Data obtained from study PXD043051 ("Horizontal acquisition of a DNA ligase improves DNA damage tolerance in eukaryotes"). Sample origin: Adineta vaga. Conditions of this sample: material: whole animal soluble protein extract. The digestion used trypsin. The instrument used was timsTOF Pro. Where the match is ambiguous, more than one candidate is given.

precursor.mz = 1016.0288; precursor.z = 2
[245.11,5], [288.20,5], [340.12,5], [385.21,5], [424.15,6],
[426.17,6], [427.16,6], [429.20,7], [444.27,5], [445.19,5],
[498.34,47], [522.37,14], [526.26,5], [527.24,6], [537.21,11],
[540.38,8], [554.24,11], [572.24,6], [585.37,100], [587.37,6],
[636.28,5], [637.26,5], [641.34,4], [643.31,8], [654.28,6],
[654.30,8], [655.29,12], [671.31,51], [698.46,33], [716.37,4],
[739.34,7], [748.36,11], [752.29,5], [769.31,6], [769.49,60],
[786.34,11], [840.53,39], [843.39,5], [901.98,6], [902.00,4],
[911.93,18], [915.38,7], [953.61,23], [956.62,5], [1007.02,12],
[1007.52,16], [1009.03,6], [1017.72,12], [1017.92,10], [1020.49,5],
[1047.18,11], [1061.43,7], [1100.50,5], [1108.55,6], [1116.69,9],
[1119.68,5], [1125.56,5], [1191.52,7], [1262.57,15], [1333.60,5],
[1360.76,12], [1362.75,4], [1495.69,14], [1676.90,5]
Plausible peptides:
- NNQSQVDEYLAALN[Deamidated]PLLK	speculative, 30%
Precursor neutral mass: 2030.043 Da
Explained peaks:
340.12,b3-NH3
426.17,b4-H2O
427.16,b4-NH3
554.24,b5-H2O
572.24,b5
643.31,a6
654.28,b6-NH3
671.31,b6
698.46,y6
769.31,b7-NH3
769.49,y7
786.34,b7
840.53,y8
901.98,y16++
915.38,b8
953.61,y9
1007.02,p-H2O++
1007.52,p-NH3++
1061.43,b9-NH3
1116.69,y10
1191.52,b10
1262.57,b11
1333.60,b12
1360.76,y12